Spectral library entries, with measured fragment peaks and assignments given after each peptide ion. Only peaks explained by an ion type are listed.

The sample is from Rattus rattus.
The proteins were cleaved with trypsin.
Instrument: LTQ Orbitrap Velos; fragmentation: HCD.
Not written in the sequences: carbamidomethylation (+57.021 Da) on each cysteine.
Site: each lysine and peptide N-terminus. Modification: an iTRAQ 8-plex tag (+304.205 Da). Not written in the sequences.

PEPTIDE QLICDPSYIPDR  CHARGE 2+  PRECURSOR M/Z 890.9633
112.087 45 Imm-R-NH3
133.043 33 Imm-C(cam)
136.076 263 Imm-Y
157.097 68 internal PS-CO
158.092 105 y1-NH3
167.081 85 internal PS-H2O
175.119 859 y1
185.092 152 internal PS
213.088 117 internal DP
273.119 98 y2-NH3
276.065 92 internal CD
305.209 87 tag ion
330.145 289 internal PSY-H2O
348.156 367 internal PSY
370.172 406 y3-NH3
387.199 369 y3
389.149 45 internal ICD
405.272 125 a1
433.270 768 b1
461.240 64 internal PSYI
483.257 36 y4-NH3
500.282 64 y4
518.357 113 a2
546.352 252 b2
631.440 37 a3
659.435 82 b3
663.348 38 y5
750.378 33 y6
829.419 100 y7-H2O
830.412 60 y7-NH3
847.431 999 y7
934.492 82 b5
Reliability: 0.99